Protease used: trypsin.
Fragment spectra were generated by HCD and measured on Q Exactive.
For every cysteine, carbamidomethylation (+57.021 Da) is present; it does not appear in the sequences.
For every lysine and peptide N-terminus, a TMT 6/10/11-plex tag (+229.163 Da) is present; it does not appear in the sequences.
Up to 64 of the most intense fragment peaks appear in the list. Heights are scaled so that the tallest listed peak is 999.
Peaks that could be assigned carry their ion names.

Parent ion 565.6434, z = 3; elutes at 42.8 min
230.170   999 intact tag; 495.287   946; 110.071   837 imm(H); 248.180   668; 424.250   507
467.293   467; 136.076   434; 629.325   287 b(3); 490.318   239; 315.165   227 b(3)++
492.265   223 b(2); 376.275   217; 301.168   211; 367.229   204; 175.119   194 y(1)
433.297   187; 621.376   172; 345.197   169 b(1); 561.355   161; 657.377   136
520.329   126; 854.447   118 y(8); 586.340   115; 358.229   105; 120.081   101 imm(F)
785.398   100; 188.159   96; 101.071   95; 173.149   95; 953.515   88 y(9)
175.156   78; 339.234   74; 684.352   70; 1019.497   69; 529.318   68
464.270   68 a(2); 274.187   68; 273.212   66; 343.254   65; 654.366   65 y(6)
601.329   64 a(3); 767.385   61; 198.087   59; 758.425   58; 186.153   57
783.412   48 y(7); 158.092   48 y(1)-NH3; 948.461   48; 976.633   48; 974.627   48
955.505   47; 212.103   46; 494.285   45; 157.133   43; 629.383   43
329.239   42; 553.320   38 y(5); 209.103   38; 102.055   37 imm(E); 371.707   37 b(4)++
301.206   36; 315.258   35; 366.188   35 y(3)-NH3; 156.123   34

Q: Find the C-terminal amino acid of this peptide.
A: R, arginine.

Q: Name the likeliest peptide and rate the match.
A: DFHIVAETGIHAR 0.99